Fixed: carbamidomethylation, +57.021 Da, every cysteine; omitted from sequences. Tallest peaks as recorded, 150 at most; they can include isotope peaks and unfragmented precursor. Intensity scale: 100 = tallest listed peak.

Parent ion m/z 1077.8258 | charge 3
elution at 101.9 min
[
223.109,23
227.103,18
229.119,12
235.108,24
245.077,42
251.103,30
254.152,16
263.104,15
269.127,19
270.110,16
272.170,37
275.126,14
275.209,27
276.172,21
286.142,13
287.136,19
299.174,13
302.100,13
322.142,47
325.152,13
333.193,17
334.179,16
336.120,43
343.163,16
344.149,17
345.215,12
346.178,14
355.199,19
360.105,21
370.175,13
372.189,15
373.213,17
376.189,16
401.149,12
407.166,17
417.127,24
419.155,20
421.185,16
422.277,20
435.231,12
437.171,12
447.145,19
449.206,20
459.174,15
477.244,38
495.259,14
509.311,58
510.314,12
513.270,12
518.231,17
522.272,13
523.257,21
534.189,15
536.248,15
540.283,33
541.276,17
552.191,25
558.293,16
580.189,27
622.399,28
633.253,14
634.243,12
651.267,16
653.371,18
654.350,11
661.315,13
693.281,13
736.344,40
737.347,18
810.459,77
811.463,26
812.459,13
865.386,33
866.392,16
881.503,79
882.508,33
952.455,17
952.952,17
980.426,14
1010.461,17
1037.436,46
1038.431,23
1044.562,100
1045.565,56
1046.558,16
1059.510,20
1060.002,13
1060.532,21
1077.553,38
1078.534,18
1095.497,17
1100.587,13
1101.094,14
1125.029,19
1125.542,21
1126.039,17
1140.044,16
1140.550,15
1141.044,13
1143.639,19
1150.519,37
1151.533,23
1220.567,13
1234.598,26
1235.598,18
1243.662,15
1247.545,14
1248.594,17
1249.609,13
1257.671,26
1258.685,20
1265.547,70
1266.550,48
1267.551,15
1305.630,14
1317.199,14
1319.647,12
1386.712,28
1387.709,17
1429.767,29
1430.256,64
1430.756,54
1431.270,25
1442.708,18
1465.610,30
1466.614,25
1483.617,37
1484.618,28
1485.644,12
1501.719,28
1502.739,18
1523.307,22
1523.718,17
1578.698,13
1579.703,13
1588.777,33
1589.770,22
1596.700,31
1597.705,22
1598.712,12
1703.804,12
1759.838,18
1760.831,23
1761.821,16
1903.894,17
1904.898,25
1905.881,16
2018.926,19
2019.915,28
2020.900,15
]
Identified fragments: 275.209 (y2+) | 286.142 (int AVD) | 302.100 (int EDG) | 322.142 (int SYA) | 325.152 (int ENV-H2O) | 334.179 (int GYL) | 336.120 (int DGY) | 343.163 (int ENV) | 344.149 (b3+) | 360.105 (int DED) | 417.127 (int DEDG) | 422.277 (y3+) | 449.206 (int DGYL) | 459.174 (b4+) | 509.311 (y4+) | 510.314 (y4+ isotope) | 622.399 (y5+) | 810.459 (y7+) | 811.463 (y7+ isotope) | 812.459 (y7+ 2nd isotope) | 881.503 (y8+) | 882.508 (y8+ isotope) | 952.455 (y18++) | 952.952 (y18++ isotope) | 1044.562 (y9+) | 1045.565 (y9+ isotope) | 1059.510 (y20++) | 1143.639 (y10+) | 1257.671 (y11+) | 1258.685 (y11+ isotope) | 1386.712 (y12+) | 1387.709 (y12+ isotope) | 1501.719 (y13+) | 1588.777 (y14+) | 1589.770 (y14+ isotope) | 1759.838 (y16+) | 1760.831 (y16+ isotope) | 1761.821 (y16+ 2nd isotope) | 1903.894 (y18+) | 1904.898 (y18+ isotope) | 2018.926 (y19+) | 2019.915 (y19+ isotope)
Ranked matches:
  VDEDGYLSYAVDGSGNSDENVYAGMLSFKK via the M+1 peak - strong
PTMs: none
Intensity explained: 35%
Order not fixed by the main ion series: V1-E3, G5-A10, G13-S14, G15-N16, G24-M25

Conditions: Species in the dataset: Candidatus Kuenenia stuttgartensis and Candidatus Brocadia sapporoensis. The digest was prepared with trypsin. Fragmentation: HCD; instrument: Q Exactive.